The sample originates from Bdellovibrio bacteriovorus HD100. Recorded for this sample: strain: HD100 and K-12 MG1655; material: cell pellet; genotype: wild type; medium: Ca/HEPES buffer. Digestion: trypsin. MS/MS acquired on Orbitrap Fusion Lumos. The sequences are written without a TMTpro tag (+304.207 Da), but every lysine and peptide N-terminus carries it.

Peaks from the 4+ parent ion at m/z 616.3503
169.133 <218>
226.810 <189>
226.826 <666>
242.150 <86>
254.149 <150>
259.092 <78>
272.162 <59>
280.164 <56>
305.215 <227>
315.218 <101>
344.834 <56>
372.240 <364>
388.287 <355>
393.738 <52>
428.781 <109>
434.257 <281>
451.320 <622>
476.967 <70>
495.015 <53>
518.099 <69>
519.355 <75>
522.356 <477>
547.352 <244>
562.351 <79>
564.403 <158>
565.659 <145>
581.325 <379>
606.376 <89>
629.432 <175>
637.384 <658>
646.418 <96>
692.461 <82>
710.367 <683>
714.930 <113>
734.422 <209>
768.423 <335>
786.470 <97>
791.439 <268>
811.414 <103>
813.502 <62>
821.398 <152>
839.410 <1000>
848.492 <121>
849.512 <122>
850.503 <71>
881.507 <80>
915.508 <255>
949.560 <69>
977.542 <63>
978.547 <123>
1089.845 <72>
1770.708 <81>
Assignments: internal-EE = 259.09, tag ion = 305.22, b1 = 434.26, y1 = 451.32, internal-KN-CO = 519.36, y2 = 522.36, internal-KN = 547.35, b2 = 581.33, internal-PVK = 629.43, y3 = 637.38, internal-VKN = 646.42, b3 = 710.37, b7 2+ = 734.42, y4 = 768.42, b8 2+ = 791.44, a4 = 811.41, b4-H2O = 821.40, b4 = 839.41, y5 = 881.51, y6-H2O = 977.54
Best hit: EFEEPVKNLMDAK
Posterior probability: 99%
Mods: only the fixed ones
Chemical formula: C92[13C]21H183N19[15N]6O32S
Monoisotopic mass: 2461.3708 Da
Matched intensity: 59%
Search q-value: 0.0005
Source protein: S1 motif domain-containing protein (Bd0954, Q6MPA5)
Position in protein: 215-227
Residues the ladder does not order: P5-K7